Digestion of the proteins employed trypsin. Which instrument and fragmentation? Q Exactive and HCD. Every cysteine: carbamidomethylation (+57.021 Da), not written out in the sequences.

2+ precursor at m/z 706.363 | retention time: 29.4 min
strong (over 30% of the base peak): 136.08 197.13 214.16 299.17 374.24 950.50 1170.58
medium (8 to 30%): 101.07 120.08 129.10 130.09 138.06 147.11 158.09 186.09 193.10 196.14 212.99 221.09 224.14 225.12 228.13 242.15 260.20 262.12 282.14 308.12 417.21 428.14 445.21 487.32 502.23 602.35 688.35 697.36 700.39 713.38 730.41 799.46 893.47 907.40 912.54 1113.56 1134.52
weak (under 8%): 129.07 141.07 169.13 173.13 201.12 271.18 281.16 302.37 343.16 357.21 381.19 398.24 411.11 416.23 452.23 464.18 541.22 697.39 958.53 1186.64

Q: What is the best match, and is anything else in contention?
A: QLGYGYQDINIK 99%

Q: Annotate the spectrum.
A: a(1) 101.07, y(1)-H2O 129.10, y(1)-NH3 130.09, imm(Y) 136.08, y(1) 147.11, internal-GY-CO 193.10, a(2) 214.16, internal-GY 221.09, b(2)-H2O 224.14, b(2)-NH3 225.12, internal-IN 228.13, b(2) 242.15, y(2) 260.20, a(3) 271.18, b(3)-H2O 281.16, b(3)-NH3 282.14, b(3) 299.17, internal-DIN 343.16, y(3)-NH3 357.21, y(3) 374.24, b(4)-NH3 445.21, internal-GYQD 464.18, y(4) 487.32, b(5)-NH3 502.23, y(5) 602.35, parent-H2O 2+ 697.36, y(6)-NH3 713.38, y(6) 730.41, y(7) 893.47, b(8)-H2O 907.40, y(8) 950.50, y(9) 1113.56, b(10)-H2O 1134.52, y(10) 1170.58

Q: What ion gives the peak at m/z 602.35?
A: At m/z 602.35 the ion is y(5), which denotes the last 5 residues (DINIK), charge 1+.

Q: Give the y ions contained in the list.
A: y1, y2, y3, y4, y5, y6, y7, y8, y9 and y10.